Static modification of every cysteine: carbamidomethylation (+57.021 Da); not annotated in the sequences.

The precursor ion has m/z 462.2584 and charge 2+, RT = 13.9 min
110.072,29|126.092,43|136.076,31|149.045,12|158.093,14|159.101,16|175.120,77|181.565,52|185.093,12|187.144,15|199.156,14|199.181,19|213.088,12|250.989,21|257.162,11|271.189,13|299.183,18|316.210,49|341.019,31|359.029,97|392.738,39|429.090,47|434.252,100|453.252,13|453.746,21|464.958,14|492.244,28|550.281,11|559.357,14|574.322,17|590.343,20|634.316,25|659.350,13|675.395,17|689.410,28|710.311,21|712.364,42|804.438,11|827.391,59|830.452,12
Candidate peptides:
1) RAFSSTVR, tentative
Observed mass: 922.502 Da
Labelled peaks: y1-NH3+ 158.093, y1+ 175.120, y2-NH3+ 257.162, precursor-H2O++ 453.252, precursor-NH3++ 453.746

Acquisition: The sample was sourced from Saccharomyces cerevisiae. Sample details: material: cells; medium: medium lacking leucine and uracil. Digest: trypsin. Note that the data were acquired on Orbitrap Eclipse with HCD fragmentation.